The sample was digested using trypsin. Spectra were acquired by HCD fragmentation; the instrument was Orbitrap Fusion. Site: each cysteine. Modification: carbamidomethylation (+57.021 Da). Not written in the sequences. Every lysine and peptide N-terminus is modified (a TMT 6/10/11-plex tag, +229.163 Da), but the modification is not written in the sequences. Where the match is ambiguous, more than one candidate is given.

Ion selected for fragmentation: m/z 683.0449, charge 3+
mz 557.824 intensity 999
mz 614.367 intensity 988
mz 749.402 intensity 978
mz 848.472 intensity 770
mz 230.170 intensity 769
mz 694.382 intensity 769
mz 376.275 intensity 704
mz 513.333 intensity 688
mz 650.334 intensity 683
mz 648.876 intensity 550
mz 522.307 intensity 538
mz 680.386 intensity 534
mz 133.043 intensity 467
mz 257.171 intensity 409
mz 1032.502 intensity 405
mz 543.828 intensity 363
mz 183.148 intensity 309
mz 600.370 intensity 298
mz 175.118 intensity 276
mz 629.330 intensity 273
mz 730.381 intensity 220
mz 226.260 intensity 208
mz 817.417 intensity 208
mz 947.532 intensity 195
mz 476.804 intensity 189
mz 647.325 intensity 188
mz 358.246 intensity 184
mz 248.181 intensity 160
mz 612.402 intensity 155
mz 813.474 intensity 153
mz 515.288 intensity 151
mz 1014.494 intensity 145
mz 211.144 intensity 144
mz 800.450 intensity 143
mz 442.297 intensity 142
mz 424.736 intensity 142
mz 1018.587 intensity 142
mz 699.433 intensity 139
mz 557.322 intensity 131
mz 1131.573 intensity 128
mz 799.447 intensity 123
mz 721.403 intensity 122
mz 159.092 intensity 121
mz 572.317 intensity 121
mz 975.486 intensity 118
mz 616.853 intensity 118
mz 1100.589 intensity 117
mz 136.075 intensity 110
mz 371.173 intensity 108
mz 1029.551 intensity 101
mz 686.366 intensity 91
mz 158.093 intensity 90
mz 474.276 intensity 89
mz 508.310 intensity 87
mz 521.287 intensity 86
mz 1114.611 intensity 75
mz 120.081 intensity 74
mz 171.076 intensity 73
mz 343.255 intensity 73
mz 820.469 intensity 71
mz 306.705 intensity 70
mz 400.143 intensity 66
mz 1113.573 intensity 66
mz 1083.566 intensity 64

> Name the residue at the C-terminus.
The residue is lysine (K).

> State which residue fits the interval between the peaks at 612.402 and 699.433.
Difference 87.031, in line with serine (S) (residue mass 87.032).

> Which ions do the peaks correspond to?
y1 = 376.275 | y2 = 513.333 | y2²⁺ = 257.171 | y3 = 612.402 | y3²⁺ = 306.705 | y4 = 699.433 | y5 = 813.474 | y7 = 1029.551 | y8 = 1100.589 | y13²⁺ = 799.447 | b3 = 521.287 | b4 = 650.334 | b5 = 749.402 | b6 = 848.472 | b7 = 947.532 | y8-NH3 = 1083.566 | a5 = 721.403 | immonium Y = 136.075 | cleaved tag = 230.170

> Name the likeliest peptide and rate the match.
* GYAEVVVASENSVHK (99%)